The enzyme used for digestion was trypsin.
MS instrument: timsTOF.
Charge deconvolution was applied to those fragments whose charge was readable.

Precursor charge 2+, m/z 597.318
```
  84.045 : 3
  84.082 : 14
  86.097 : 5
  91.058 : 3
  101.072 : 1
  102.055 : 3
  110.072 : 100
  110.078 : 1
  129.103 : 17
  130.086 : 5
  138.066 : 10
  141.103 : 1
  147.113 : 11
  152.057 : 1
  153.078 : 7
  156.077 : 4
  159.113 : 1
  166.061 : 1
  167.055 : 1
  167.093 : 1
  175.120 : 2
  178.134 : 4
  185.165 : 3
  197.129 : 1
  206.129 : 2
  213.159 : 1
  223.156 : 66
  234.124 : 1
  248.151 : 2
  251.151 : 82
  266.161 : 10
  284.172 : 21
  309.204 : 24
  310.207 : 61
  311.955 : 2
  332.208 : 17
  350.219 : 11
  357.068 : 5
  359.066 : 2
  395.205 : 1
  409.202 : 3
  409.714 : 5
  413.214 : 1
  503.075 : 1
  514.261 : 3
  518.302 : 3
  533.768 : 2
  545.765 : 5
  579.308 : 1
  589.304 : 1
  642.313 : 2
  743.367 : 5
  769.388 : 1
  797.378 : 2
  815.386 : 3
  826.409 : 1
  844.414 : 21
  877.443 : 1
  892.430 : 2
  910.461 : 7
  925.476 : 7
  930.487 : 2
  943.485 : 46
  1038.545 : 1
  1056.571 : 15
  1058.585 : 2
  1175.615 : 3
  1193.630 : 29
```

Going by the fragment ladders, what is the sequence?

Since the precursor at m/z 597.318 has charge 2+, its neutral mass is 1192.621 Da.

In the y series, reading runs from the C-terminus and begins at water plus a proton (19.018):
y1 147.113: +128.095 = K
y2 284.172: +137.059 = H
y3 413.214: +129.042 = E
y4 514.261: +101.047 = T
y5 642.313: +128.052 = Q
y6 743.367: +101.054 = T
y7 844.414: +101.047 = T
y8 943.485: +99.071 = V
y9 1056.571: +113.086 = L/I
MH+ minus the last y ion: 137.06 = H

Here is the b series, read from the N-terminus and starting from a proton (1.007):
b2 251.151: +250.144 = a gap consistent with H + L/I
b3 350.219: +99.068 = V
b? 910.461: +560.242 = an open gap
Final b -> MH+ less water: 265.16 = a gap consistent with H + K

The peptide comes out as HLVTTQTEHK, calculated mass 1192.620 Da. The steps do not tell L from I, so the letters chosen there are not shown by the ladders.

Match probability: 99%
Assignments: 84.05 (E-H2O immonium), 84.08 (K-NH3 immonium), 86.10 (L/I immonium), 101.07 (Q immonium), 102.06 (E immonium), 110.07 (H immonium), 129.10 (y1-H2O), 130.09 (y1-NH3), 147.11 (y1), 185.17 (internal-LV-CO), 213.16 (internal-LV), 223.16 (a2), 251.15 (b2), 266.16 (y2-H2O), 284.17 (y2), 332.21 (b3-H2O), 350.22 (b3), 395.21 (y3-H2O), 413.21 (y3), 514.26 (y4), 642.31 (y5), 743.37 (y6), 826.41 (y7-H2O), 844.41 (y7), 910.46 (b8), 925.48 (y8-H2O), 943.49 (y8), 1038.55 (y9-H2O), 1056.57 (y9), 1193.63 (precursor)